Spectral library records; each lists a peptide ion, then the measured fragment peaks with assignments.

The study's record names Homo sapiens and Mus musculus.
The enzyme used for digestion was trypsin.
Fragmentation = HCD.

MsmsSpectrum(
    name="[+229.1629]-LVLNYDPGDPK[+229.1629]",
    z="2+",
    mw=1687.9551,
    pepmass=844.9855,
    masses=[110.0708,136.0759,173.1490,175.1184,175.1555,176.1591,178.3003,183.0554,185.0706,186.1523,188.1591,228.1343,229.1664,230.1697,248.1800,270.1083,315.2589,316.2017,318.2148,319.2096,343.2540,376.2753,386.2611,390.2010,414.3274,442.3222,472.3243,473.2692,473.3281,507.3212,508.3202,555.4061,564.3459,565.3448,585.3013,588.3522,641.4602,669.4477,684.4105,685.4094,712.4088,713.4091,724.4212,742.4283,804.5148,832.5086,835.9605,875.5476,904.4803,930.5090,947.5367,1134.5640,1199.6238,1216.6364,1247.6420,1312.1666,1530.8165,1531.8212],
    heights=[2,1,2,2,1,2,1,2,2,1,3,1,1,46,4,2,13,2,1,1,29,11,1,1,4,23,2,2,100,2,2,11,2,2,1,1,2,11,2,2,1,2,1,19,2,5,2,1,1,2,26,1,2,12,1,1,1,2],
    ann=["","immonium Y","","","","","","","","","","internal LN","","whole tag","","internal DPG","a1","","","","b1","y1","","","a2","b2","","","y2","","","b3","","","","y3","","b4","","","","","y5-H2O","y5","a5","b5","","","","b6-NH3","b6","y8","","b9","y9","","",""]
)
Confidence: very strong, 99%

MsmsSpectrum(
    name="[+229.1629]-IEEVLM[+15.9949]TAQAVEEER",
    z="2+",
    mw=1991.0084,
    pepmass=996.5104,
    masses=[175.1189,187.0711,188.1595,215.0656,230.1700,254.1512,259.0930,274.1888,283.1385,304.1620,315.2594,343.2548,371.1906,376.2758,431.1606,433.2040,442.3238,443.1783,444.3044,446.2372,472.2975,505.3182,509.2376,555.4051,569.2026,573.3448,592.3494,601.3406,640.3290,669.4466,672.4131,693.3992,700.4094,732.3589,785.4962,813.4923,860.4104,896.5273,906.5121,929.4738,931.4465,942.5051,955.5015,963.4974,964.5119,964.7471,988.9984,1032.4944,1040.4714,1074.5979,1115.5317,1145.6240,1228.6174,1267.7140,1292.6807,1327.6815,1328.7041,1456.7360,1585.7700,1698.8495,1752.8430,1753.8717,1769.8761,1770.8849],
    heights=[17,4,2,3,39,3,3,3,3,13,15,16,3,8,4,5,2,3,4,6,13,3,6,2,8,8,5,25,3,2,14,5,20,4,6,18,3,7,3,6,10,4,4,2,100,3,6,7,4,17,12,6,13,2,5,7,2,7,13,4,2,2,5,10],
    ann=["y1","","","","whole tag","","","","","y2","a1","b1","","","","y3","","","a2","","b2","","","","","a3","","b3","","","a4","","b4","y6","a5","b5","y7","b6-CH4SO","","","y8","","","","precursor-CH4SO++","","","y9","","","y10-CH4SO","","y11-CH4SO","b10-CH4SO","","y12-CH4SO","","y13-CH4SO","y14-CH4SO","","","","",""]
)
Confidence: very strong, 99%